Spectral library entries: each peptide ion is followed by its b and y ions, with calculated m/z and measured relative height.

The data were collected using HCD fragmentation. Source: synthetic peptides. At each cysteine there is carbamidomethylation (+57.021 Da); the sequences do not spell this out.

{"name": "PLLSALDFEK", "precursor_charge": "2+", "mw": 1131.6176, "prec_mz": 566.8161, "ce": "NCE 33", "msms": [[147.1128,17.0,"y1"],[211.1441,100.0,"b2"],[276.1554,9.0,"y2"],[324.2282,17.0,"b3"],[326.1711,2.0,"y5^2"],[411.2602,5.0,"b4"],[423.2238,28.0,"y3"],[482.2973,3.0,"b5"],[538.2507,18.0,"y4"],[651.3348,13.0,"y5"],[710.4083,5.0,"b7"],[722.3719,15.0,"y6"],[809.4039,62.0,"y7"],[922.4880,86.0,"y8"],[1035.5721,26.0,"y9"]]}

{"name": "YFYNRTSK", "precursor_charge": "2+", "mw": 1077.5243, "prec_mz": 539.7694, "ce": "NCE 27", "msms": [[147.1128,9.0,"y1"],[234.1448,6.0,"y2"],[311.1390,37.0,"b2"],[335.1925,3.0,"y3"],[384.7036,19.0,"y6^2"],[458.2378,43.0,"y7^2"],[474.2024,2.0,"b3"],[491.2936,4.0,"y4"],[605.3365,21.0,"y5"],[744.3464,3.0,"b5"],[768.3999,100.0,"y6"],[845.3940,4.0,"b6"],[915.4683,19.0,"y7"],[932.4261,9.0,"b7"]]}

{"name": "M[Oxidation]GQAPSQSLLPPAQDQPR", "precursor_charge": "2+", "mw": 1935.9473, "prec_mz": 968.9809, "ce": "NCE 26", "msms": [[272.1717,4.0,"y2"],[333.1227,7.0,"b3"],[400.2303,3.0,"y3"],[404.1598,11.0,"b4"],[643.3158,2.0,"y5"],[716.3032,2.0,"b7"],[767.4046,5.0,"y14^2"],[802.9232,3.0,"y15^2"],[803.3352,2.0,"b8"],[811.4057,4.0,"y7"],[908.4584,100.0,"y8"],[916.4193,5.0,"b9"],[1021.5425,8.0,"y9"],[1029.5034,32.0,"b10"],[1134.6266,3.0,"y10"],[1221.6586,5.0,"y11"],[1349.7172,2.0,"y12"],[1533.8020,8.0,"y14"]]}

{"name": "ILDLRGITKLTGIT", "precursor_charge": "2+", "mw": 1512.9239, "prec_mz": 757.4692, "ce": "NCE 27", "msms": [[120.0655,2.0,"y1"],[227.1754,14.0,"b2"],[233.1496,6.0,"y2"],[290.1711,2.0,"y3"],[342.2024,9.0,"b3"],[391.2187,10.0,"y4"],[504.3028,6.0,"y5"],[505.8215,5.0,"b9^2"],[562.3635,17.0,"b10^2"],[586.8717,68.0,"y11^2"],[611.3875,11.0,"b5"],[612.8873,30.0,"b11^2"],[632.3978,14.0,"y6"],[641.3981,40.0,"b12^2"],[644.3852,4.0,"y12^2"],[668.4090,2.0,"b6"],[697.9401,100.0,"b13^2"],[700.9272,4.0,"y13^2"],[733.4454,5.0,"y7"],[781.4930,27.0,"b7"],[882.5407,23.0,"b8"],[903.5510,2.0,"y9"],[1010.6357,21.0,"b9"],[1059.6521,1.0,"y10"],[1123.7197,21.0,"b10"],[1224.7675,2.0,"b11"],[1281.7889,6.0,"b12"],[1287.7631,3.0,"y12"]]}

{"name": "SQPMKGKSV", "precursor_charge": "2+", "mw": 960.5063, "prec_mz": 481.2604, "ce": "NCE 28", "msms": [[118.0863,1.0,"y1"],[205.1183,5.0,"y2"],[216.0979,50.0,"b2"],[373.7151,42.0,"y7^2"],[390.2347,4.0,"y4"],[422.7209,2.0,"b8^2"],[518.3297,7.0,"y5"],[649.3702,4.0,"y6"],[746.4229,100.0,"y7"],[757.4025,3.0,"b7"]]}

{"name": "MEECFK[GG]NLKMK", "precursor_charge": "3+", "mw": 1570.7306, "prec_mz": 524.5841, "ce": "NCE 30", "msms": [[147.1128,33.0,"y1"],[261.0904,38.0,"b2"],[278.1533,39.0,"y2"],[390.1329,5.0,"b3"],[406.2483,20.0,"y3"],[511.7944,13.0,"y7^2"],[519.3323,9.0,"y4"],[550.1636,2.0,"b4"],[591.8098,45.0,"y8^2"],[633.3752,23.0,"y5"],[656.3311,67.0,"y9^2"],[720.8524,100.0,"y10^2"],[875.5131,11.0,"y6"],[1022.5815,10.0,"y7"],[1182.6122,4.0,"y8"],[1294.5918,2.0,"b9"]]}

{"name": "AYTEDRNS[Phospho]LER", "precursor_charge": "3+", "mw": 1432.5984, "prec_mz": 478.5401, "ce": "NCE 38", "msms": [[175.1190,100.0,"y1"],[235.1077,23.0,"b2"],[304.1616,16.0,"y2"],[336.1554,2.0,"b3"],[417.2456,25.0,"y3"],[485.2111,11.0,"y7^2"],[549.7324,3.0,"y8^2"]]}

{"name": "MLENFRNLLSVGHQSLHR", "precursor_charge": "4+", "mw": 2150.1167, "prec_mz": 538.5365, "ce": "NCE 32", "msms": [[175.1190,13.0,"y1"],[245.1318,11.0,"b2"],[312.1779,5.0,"y2"],[389.2094,12.0,"y6^2"],[417.7201,15.0,"y7^2"],[425.2619,3.0,"y3"],[467.2543,6.0,"y8^2"],[506.2867,2.0,"y13^3"],[509.7606,1.0,"b8^2"],[510.7703,15.0,"y9^2"],[512.2939,16.0,"y4"],[555.3095,4.0,"y14^3"],[567.3123,8.0,"y10^2"],[576.2946,1.0,"b15^3"],[593.3238,17.0,"y15^3"],[623.8544,2.0,"y11^2"],[636.3380,100.0,"y16^3"],[640.3525,21.0,"y5"],[674.0327,78.0,"y17^3"],[680.8759,2.0,"y12^2"],[756.3930,1.0,"b13^2"],[777.4114,5.0,"y6"],[832.4606,1.0,"y14^2"],[834.4329,12.0,"y7"],[889.4821,1.0,"y15^2"],[905.4298,2.0,"b7"],[933.5013,2.0,"y8"],[1018.5139,2.0,"b8"],[1020.5333,5.0,"y9"],[1131.5979,2.0,"b9"]]}

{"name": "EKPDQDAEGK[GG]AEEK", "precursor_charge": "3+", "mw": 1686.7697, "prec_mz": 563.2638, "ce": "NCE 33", "msms": [[147.1128,14.0,"y1"],[258.1448,18.0,"b2"],[276.1554,23.0,"y2"],[357.1587,2.0,"b6^2"],[359.6901,12.0,"y5^2"],[388.2009,13.0,"y6^2"],[405.1980,10.0,"y3"],[452.7222,2.0,"y7^2"],[470.2245,6.0,"b4"],[476.2351,42.0,"y4"],[488.2407,5.0,"y8^2"],[545.7542,1.0,"y9^2"],[598.2831,3.0,"b5"],[609.7835,4.0,"y10^2"],[667.2969,6.0,"y11^2"],[706.8181,18.0,"b12^2"],[713.3101,17.0,"b6"],[715.8234,100.0,"y12^2"],[718.3730,18.0,"y5"],[771.3394,2.0,"b13^2"],[775.3945,78.0,"y6"],[779.8708,2.0,"y13^2"],[784.3472,9.0,"b7"],[904.4371,36.0,"y7"],[913.3898,3.0,"b8"],[970.4113,5.0,"b9"],[975.4742,16.0,"y8"],[1090.5011,11.0,"y9"],[1218.5597,4.0,"y10"],[1333.5867,6.0,"y11"]]}

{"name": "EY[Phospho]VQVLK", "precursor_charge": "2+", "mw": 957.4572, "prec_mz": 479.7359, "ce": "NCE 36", "msms": [[147.1128,100.0,"y1"],[260.1969,71.0,"y2"],[359.2653,31.0,"y3"],[373.0795,13.0,"b2"],[472.1479,14.0,"b3"],[487.3239,15.0,"y4"],[586.3923,17.0,"y5"],[600.2065,8.0,"b4"],[699.2750,2.0,"b5"],[829.4219,5.0,"y6"]]}

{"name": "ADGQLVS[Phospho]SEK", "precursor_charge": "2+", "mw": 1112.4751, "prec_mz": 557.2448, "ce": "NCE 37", "msms": [[147.1128,100.0,"y1"],[187.0713,99.0,"b2"],[244.0928,43.0,"b3"],[276.1554,12.0,"y2"],[363.1874,35.0,"y3"],[372.1514,18.0,"b4"],[530.1858,25.0,"y4"],[742.3383,26.0,"y6"]]}